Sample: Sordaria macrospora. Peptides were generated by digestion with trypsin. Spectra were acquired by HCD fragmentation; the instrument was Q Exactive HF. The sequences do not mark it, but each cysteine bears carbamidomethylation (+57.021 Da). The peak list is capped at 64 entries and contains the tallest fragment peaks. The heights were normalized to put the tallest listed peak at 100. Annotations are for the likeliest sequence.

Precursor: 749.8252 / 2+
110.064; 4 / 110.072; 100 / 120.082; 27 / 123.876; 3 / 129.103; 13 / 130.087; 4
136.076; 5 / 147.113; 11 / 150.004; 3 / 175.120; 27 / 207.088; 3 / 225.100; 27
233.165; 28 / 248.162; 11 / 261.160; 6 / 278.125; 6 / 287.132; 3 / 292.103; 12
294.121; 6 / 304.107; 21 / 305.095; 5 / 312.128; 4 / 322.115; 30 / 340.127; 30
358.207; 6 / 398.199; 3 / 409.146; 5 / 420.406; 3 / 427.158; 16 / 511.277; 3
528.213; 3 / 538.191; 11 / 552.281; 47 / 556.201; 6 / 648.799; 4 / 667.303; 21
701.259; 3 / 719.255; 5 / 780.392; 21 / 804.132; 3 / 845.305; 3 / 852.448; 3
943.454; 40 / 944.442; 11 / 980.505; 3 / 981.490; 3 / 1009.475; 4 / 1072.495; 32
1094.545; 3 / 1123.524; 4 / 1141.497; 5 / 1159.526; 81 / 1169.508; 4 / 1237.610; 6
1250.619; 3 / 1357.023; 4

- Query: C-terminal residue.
  Arginine, R.

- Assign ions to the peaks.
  {"y1 +R": 175.120, "y4 +TFE": 552.281, "y5 +D": 667.303, "y6 +I": 780.392, "y7 +Y": 943.454, "y8 +E": 1072.495, "y9 +S": 1159.526, "y10^2+ +H": 648.799, "b3 +DSH": 340.127, "b4 +S": 427.158, "b5 +E": 556.201, "b6 +Y": 719.255, "y2-NH3": 287.132, "b3-H2O": 322.115, "b4-H2O": 409.146, "b5-H2O": 538.191, "b6-H2O": 701.259, "a3": 312.128, "int SH-H2O": 207.088, "int SH": 225.100, "imm H": 110.072, "imm F": 120.082, "imm Y": 136.076}

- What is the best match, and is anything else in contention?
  {"DSHSEYIDTFER": "confident, 99%"}

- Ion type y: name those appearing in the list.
  y1, y4, y5, y6, y7, y8, y9 and y10.

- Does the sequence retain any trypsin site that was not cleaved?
  There are none.